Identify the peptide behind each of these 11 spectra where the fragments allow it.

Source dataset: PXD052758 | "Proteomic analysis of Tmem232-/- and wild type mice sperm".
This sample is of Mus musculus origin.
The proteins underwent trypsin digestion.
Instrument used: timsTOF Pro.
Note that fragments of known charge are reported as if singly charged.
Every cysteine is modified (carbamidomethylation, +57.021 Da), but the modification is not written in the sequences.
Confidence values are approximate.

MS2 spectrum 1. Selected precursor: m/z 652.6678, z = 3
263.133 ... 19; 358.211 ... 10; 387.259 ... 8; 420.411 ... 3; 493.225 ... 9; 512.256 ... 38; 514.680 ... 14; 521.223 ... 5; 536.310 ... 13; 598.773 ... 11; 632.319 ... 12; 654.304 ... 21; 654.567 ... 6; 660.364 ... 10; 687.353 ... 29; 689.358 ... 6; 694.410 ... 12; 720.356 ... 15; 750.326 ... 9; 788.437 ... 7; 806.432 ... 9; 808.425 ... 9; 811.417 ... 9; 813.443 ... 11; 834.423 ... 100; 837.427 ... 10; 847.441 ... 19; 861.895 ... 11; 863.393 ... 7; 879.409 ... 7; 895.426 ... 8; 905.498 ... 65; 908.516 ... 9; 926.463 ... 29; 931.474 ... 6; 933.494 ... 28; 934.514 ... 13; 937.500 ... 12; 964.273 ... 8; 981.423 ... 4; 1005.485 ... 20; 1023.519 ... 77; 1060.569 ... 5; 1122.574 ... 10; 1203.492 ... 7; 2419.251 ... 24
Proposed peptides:
  YVRPGGGFVPN(deam)FQLFEK | leaning, 65%
  YVRPGGGFVPNFQ(deam)LFEK | doubtful, 25%
The peaks do not settle the modification site.
Ion assignments for the first candidate: 512.256 (y8++) | 536.310 (y4) | 687.353 (b7) | 806.432 (a8) | 834.423 (b8) | 847.441 (y15++) | 905.498 (a9) | 926.463 (y7) | 933.494 (b9) | 1005.485 (y8-H2O) | 1023.519 (y8) | 1122.574 (y9)

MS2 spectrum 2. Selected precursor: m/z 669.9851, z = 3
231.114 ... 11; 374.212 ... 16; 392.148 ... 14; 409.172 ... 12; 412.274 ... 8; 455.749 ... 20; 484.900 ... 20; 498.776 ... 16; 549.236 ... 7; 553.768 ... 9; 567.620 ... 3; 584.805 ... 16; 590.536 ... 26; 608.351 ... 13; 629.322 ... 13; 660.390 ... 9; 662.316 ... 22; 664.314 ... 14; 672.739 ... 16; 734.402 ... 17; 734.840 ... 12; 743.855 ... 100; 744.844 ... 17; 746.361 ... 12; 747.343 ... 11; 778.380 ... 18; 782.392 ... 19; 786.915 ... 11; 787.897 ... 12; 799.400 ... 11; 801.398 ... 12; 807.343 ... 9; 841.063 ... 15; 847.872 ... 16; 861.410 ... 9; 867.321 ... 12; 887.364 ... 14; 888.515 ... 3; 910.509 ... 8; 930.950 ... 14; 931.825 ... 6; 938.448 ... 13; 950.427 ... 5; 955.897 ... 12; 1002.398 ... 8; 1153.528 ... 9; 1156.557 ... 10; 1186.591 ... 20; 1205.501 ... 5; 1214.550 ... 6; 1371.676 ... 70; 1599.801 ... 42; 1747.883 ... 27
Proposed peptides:
  YGVKPHDIFEANDLFEN | fairly confident, 85%
  another sequence or form | doubtful, 15%
Modifications: none; Cleavages seen: 7 of 16
Ion assignments: 392.148 (y3-NH3) | 409.172 (y3) | 455.749 (b8++) | 629.322 (b11++) | 664.314 (precursor-NH3+++) | 734.840 (b13-H2O++) | 743.855 (b13++) | 938.448 (b16++) | 1186.591 (b10) | 1371.676 (b12) | 1599.801 (b14)

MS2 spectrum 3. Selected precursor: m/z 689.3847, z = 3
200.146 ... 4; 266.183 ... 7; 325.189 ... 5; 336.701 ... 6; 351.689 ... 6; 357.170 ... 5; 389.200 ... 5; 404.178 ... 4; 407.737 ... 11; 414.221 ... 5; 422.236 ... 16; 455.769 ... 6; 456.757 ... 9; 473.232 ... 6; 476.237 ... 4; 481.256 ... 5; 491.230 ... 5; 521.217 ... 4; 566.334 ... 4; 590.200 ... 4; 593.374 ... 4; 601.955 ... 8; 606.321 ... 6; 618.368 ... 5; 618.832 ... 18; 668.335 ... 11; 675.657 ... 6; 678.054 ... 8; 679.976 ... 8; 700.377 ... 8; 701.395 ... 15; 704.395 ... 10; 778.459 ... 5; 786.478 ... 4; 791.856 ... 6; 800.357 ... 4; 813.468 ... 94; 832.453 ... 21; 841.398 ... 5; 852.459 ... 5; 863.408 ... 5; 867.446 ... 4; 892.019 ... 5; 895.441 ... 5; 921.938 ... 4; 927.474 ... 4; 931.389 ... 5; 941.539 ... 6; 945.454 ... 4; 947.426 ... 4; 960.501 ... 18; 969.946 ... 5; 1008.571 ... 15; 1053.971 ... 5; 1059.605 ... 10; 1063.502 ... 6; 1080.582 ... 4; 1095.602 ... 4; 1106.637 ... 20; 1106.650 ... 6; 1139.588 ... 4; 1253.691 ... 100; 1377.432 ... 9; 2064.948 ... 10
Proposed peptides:
  AIHQHLLPPVQQSLN(deam)TLR | leaning, 75%
  another sequence or form | doubtful, 25%
Ion assignments: 325.189 (internal PVQ) | 455.769 (b8++) | 618.832 (y11-NH3++) | 700.377 (b6) | 704.395 (y6) | 813.468 (b7) | 832.453 (y7) | 960.501 (y8) | 1106.650 (b10) | 1139.588 (y10-NH3) | 1253.691 (y11)

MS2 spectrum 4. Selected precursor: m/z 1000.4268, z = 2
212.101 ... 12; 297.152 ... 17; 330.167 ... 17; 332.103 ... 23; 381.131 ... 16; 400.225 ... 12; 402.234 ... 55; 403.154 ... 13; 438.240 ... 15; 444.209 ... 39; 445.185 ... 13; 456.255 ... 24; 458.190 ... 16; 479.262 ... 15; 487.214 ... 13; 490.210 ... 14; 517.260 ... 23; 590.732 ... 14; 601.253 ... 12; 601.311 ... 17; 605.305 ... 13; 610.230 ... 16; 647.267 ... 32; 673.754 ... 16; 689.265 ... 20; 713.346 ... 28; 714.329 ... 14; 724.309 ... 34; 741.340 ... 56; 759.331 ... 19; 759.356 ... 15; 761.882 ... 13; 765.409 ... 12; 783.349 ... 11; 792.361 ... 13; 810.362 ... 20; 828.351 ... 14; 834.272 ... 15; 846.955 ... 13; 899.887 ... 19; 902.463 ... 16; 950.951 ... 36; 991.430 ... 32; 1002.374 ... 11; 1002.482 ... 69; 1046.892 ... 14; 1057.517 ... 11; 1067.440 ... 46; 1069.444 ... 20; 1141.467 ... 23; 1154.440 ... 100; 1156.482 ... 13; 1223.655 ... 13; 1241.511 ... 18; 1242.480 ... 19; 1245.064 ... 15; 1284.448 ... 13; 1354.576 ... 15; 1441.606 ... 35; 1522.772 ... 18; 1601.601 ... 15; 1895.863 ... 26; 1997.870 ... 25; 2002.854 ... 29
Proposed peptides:
  NSIEN(deam)SLSSSDCTSDPASK | leaning, 75%
  NSIENSLSSSDCTSDPASK picked at isotope +1 | doubtful, 5%
  another sequence or form | doubtful, 20%
Ion assignments for the first candidate: 297.152 (b3-H2O) | 330.167 (internal SIE) | 402.234 (y4) | 444.209 (b4) | 517.260 (y5) | 741.340 (b7-H2O) | 759.356 (b7) | 899.887 (y17++) | 991.430 (precursor-H2O++) | 1067.440 (y10) | 1241.511 (y12) | 1354.576 (y13) | 1441.606 (y14)

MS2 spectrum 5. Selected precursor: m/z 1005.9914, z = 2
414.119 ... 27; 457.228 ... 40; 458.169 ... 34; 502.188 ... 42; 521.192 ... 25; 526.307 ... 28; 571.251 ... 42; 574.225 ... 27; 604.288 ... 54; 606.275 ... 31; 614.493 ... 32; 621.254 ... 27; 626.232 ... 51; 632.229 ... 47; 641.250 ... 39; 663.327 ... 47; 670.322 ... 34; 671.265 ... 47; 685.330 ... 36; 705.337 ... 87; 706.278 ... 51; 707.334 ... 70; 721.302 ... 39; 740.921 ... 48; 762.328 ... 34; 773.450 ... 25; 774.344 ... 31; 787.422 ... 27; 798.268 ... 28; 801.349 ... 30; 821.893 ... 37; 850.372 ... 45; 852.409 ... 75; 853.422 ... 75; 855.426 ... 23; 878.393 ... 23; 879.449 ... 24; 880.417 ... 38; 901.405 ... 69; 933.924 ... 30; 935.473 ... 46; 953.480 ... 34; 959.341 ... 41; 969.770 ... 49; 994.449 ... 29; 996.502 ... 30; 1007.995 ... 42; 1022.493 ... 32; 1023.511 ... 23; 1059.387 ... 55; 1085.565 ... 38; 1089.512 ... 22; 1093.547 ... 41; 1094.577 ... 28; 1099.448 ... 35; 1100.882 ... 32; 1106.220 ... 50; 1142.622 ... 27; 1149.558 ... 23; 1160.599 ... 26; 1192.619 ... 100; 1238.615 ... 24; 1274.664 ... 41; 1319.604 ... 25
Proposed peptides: no confident match

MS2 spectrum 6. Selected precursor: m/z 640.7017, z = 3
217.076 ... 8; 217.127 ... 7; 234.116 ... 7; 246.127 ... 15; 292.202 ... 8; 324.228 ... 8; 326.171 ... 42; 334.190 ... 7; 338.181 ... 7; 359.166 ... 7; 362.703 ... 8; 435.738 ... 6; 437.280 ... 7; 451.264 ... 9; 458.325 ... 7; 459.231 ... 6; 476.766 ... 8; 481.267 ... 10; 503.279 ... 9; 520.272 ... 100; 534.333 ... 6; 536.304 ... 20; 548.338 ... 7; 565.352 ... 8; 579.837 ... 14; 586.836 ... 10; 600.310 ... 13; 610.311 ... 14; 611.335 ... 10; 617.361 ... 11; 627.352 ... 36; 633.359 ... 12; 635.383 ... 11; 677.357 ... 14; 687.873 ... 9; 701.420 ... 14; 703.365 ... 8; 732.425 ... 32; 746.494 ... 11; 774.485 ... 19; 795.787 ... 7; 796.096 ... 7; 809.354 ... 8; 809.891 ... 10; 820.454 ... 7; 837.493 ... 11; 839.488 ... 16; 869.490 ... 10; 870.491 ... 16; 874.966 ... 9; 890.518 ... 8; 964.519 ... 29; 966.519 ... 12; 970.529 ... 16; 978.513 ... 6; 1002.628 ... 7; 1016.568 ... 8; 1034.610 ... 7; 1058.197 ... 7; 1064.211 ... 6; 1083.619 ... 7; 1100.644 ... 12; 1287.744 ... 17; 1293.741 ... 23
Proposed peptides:
  (+26)-KFPLDPLITHVLPFEK | leaning, 75%
  another sequence or form | doubtful, 25%
Ion assignments: 324.228 (internal PLI) | 326.171 (internal PLD) | 338.181 (internal THV) | 362.703 (b6++) | 451.264 (internal ITHV) | 476.766 (y8-H2O++) | 520.272 (y4) | 536.304 (internal PLDPL) | 627.352 (b5) | 633.359 (y5) | 635.383 (b11-H2O++) | 732.425 (y6) | 820.454 (b7-NH3) | 837.493 (b7) | 869.490 (y7) | 970.529 (y8) | 1034.610 (b9-NH3) | 1083.619 (y9) | 1287.744 (b11) | 1293.741 (y11)

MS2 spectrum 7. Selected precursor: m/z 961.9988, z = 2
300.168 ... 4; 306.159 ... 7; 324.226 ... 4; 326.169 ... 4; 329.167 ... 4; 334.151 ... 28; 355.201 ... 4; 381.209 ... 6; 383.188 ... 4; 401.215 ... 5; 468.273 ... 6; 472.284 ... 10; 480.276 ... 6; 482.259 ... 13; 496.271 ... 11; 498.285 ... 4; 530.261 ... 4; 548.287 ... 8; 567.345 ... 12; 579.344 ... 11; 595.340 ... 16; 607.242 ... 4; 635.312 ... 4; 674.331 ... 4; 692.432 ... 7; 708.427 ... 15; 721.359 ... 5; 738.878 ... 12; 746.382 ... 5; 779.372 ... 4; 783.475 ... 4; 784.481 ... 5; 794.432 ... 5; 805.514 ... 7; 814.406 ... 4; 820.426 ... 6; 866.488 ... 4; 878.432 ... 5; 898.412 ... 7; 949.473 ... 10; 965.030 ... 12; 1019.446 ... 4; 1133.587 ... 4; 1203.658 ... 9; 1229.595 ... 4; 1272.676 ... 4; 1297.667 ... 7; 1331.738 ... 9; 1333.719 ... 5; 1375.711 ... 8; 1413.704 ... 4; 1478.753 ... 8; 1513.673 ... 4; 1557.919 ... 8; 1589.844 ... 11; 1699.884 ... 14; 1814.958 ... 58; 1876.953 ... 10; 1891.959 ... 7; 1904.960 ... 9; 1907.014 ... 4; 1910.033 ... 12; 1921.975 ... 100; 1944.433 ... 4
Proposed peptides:
  FWITN(deam)GPDADILVVYAK | confident, 98%
Modifications: deamidation on N5; Cleavages seen: 9 of 16
Ion assignments: 306.159 (a2) | 334.151 (b2) | 381.209 (y3) | 480.276 (y4) | 548.287 (b4) | 579.344 (y5) | 692.432 (y6) | 738.878 (y14++) | 805.514 (y7) | 1203.658 (y11) | 1375.711 (y13) | 1589.844 (y15)

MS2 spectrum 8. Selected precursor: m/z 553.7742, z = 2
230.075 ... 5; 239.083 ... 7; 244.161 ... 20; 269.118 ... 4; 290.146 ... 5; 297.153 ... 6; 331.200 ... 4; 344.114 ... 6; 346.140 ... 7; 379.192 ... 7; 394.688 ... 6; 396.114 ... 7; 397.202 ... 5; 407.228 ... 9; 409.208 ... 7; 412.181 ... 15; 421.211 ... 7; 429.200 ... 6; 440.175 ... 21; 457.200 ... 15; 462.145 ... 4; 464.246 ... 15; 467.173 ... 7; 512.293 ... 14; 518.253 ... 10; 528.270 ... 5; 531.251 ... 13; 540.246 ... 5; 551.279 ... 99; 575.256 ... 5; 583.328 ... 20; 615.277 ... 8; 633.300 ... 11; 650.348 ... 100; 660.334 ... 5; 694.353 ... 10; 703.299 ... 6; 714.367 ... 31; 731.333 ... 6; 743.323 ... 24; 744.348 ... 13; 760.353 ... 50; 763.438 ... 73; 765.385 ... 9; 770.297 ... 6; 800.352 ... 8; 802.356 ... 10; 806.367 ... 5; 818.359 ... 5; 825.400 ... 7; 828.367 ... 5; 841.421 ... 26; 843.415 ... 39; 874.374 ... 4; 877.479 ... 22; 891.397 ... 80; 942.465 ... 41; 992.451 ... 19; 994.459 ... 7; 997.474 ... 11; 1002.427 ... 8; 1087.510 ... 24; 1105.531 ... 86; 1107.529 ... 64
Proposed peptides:
  GGN(deam)NLVSGYPK | fairly confident, 95%
Modifications: deamidation on N3; Cleavages seen: 7 of 10
Ion assignments: 230.075 (b3) | 244.161 (y2) | 344.114 (b4) | 407.228 (y3) | 440.175 (b5-NH3) | 457.200 (b5) | 464.246 (y4) | 551.279 (y5) | 650.348 (y6) | 763.438 (y7) | 877.479 (y8)

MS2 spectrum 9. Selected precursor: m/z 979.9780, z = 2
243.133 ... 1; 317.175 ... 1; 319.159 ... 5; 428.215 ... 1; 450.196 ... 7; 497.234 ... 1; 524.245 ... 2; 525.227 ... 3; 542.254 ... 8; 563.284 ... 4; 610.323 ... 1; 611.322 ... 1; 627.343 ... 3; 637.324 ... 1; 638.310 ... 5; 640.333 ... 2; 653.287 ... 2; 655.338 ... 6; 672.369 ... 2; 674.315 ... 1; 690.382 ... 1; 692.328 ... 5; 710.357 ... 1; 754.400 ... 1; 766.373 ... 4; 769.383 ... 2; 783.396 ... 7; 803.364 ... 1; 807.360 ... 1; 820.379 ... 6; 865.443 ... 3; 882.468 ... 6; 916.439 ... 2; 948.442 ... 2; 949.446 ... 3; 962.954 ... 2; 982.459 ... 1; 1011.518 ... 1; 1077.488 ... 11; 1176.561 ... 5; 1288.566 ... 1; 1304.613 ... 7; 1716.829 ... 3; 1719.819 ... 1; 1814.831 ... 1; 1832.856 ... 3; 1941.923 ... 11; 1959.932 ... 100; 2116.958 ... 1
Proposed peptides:
  IEGQNLQVEQQEIMN(deam)GK | fairly confident, 95%
Modifications: deamidation on N15; Cleavages seen: 12 of 16
Ion assignments: 243.133 (b2) | 319.159 (y3) | 428.215 (b4) | 450.196 (y4) | 524.245 (b5-H2O) | 525.227 (b5-NH3) | 542.254 (b5) | 563.284 (y5) | 627.343 (a6) | 637.324 (b6-H2O) | 638.310 (b6-NH3) | 655.338 (b6) | 674.315 (y6-H2O) | 692.328 (y6) | 766.373 (y13++) | 783.396 (b7) | 803.364 (y7-NH3) | 820.379 (y7) | 865.443 (b8-NH3) | 882.468 (b8) | 948.442 (y8) | 1011.518 (b9) | 1077.488 (y9) | 1176.561 (y10) | 1304.613 (y11) | 1716.829 (y15)

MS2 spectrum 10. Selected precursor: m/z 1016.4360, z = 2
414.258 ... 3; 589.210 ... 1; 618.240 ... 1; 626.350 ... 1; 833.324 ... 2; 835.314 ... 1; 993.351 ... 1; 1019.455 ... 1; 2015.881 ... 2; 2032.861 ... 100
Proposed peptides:
  M(ox)D(-h2o)ICVSECPCVGPDGLPK | doubtful, 15%
  M(ox)DICVS(-h2o)ECPCVGPDGLPK | doubtful, 10%
  M(ox)DICVSE(-h2o)CPCVGPDGLPK | doubtful, 10%
  another sequence or form | leaning, 65%
The peaks do not settle the modification site.
Ion assignments for the first candidate: 626.350 (y6) | 833.324 (b7) | 993.351 (b8)

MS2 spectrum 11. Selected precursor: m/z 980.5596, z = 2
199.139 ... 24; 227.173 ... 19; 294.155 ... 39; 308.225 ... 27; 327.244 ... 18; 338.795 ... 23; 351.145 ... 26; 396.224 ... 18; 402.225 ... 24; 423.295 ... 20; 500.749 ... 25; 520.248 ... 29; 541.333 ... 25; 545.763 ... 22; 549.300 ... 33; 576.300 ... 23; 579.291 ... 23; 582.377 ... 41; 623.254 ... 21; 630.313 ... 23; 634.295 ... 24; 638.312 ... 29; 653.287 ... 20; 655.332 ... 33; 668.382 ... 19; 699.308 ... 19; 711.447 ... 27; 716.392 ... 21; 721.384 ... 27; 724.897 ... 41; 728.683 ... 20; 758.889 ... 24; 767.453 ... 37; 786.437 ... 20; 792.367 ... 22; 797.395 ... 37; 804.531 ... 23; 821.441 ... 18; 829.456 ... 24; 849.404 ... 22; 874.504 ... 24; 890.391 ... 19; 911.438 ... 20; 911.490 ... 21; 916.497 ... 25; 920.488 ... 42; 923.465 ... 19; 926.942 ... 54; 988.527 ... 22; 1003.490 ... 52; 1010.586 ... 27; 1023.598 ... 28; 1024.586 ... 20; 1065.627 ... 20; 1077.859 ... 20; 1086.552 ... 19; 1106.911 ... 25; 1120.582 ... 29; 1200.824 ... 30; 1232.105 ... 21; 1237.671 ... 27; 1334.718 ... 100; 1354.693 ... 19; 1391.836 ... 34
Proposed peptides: unknown